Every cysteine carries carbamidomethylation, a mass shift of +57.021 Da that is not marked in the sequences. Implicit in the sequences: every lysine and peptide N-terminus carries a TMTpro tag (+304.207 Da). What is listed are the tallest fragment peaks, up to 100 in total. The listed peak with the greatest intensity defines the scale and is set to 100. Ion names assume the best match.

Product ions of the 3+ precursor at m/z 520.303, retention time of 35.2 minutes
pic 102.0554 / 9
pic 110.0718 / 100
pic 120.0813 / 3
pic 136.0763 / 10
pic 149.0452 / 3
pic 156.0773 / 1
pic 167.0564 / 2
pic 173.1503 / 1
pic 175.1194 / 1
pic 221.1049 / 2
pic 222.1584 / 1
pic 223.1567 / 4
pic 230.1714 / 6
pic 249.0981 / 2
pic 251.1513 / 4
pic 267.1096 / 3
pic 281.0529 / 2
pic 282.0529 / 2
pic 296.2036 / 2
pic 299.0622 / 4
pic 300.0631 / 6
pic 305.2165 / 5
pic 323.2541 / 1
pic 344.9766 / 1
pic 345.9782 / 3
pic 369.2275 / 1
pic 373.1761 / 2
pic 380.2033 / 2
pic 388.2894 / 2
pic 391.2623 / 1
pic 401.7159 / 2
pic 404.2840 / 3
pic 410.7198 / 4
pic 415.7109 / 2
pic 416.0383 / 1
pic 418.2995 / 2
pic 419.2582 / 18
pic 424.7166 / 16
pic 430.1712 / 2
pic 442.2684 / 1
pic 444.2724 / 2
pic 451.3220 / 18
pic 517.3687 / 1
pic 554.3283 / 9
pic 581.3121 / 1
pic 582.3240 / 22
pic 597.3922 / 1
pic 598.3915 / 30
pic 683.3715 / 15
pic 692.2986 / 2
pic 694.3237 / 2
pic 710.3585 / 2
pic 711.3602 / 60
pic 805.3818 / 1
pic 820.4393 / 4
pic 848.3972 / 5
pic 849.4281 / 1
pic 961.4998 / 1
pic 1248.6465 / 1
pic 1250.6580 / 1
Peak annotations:
- 451.3220: y1 +K
- 598.3915: y2 +F
- 419.2582: b1 +N
- 582.3240: b2 +Y
- 711.3602: b3 +E
- 424.7166: b4²⁺ +H
- 415.7109: b4-H2O²⁺
- 391.2623: a1
- 554.3283: a2
- 683.3715: a3
- 223.1567: internal-HL-CO
- 249.0981: internal-EH-H2O
- 251.1513: internal-HL
- 267.1096: internal-EH
- 430.1712: internal-YEH
- 102.0554: immonium E
- 110.0718: immonium H
- 120.0813: immonium F
- 136.0763: immonium Y
- 305.2165: tag ion
Peptide: NYEHLFK (confidence 99%)
PTMs: only the fixed ones
Formula: C61[13C]14H113N13[15N]4O18
Intensity explained: 79%
Backbone bonds with an ion: 6 of 6
Measured neutral mass: 1557.887 Da

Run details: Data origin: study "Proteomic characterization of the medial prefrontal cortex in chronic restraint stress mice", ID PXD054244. Derived from Mus musculus. Proteolysis: trypsin. Spectrometer: Orbitrap Fusion Lumos.